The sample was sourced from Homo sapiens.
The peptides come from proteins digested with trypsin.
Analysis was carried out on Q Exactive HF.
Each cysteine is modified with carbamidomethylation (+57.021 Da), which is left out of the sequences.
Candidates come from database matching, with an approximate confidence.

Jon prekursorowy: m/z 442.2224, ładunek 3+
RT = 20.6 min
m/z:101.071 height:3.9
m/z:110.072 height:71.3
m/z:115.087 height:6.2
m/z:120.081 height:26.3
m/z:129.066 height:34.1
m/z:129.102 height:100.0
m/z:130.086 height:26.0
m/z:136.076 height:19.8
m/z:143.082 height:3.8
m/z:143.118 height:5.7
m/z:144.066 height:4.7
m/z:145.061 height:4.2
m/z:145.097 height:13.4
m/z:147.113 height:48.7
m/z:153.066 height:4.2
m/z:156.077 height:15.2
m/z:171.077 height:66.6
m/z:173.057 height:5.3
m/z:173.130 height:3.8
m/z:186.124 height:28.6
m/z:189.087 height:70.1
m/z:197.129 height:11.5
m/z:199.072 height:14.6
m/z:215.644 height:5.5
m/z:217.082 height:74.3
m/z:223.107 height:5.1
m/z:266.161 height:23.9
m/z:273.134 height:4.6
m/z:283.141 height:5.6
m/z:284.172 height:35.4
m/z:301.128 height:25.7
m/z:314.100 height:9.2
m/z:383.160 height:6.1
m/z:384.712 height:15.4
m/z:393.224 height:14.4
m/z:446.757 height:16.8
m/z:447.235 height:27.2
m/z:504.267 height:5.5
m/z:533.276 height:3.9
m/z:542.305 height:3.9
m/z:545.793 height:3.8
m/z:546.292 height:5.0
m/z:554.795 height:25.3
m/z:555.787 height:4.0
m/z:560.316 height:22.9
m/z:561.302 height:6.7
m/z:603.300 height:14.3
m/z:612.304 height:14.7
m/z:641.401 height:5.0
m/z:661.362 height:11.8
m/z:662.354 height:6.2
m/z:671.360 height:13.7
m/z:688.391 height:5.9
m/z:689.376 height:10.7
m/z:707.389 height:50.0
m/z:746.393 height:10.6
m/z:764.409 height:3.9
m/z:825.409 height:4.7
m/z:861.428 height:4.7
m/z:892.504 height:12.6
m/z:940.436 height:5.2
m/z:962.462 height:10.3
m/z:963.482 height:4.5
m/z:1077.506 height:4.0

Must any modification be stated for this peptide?
None.

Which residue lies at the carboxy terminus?
K = lysine.

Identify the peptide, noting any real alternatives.
* TDTDGKFLYHK (very high)

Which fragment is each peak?
y1 (147.11) | y2 (284.17) | y3 (447.24) | y4 (560.32) | y5 (707.39) | y7 (892.50) | y7++ (446.76) | y8++ (504.27) | y9++ (554.80) | y10++ (612.30) | b2 (217.08) | y1-H2O (129.10) | y1-NH3 (130.09) | y2-H2O (266.16) | y4-H2O (542.31) | y9-H2O++ (545.79) | y10-H2O++ (603.30) | b2-H2O (199.07) | b6-NH3++ (301.13) | a2 (189.09) | int(DG-CO) (145.06) | int(DG) (173.06) | int(GK) (186.12) | H immonium (110.07) | F immonium (120.08) | Y immonium (136.08) | y9-H2O++ iso1 (546.29)

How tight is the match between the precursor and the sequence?
theoretical_mz=442.2226; error=-0.4 ppm.

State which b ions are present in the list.
b2.

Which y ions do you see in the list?
y1, y2, y3, y4, y5, y7, y8, y9 and y10.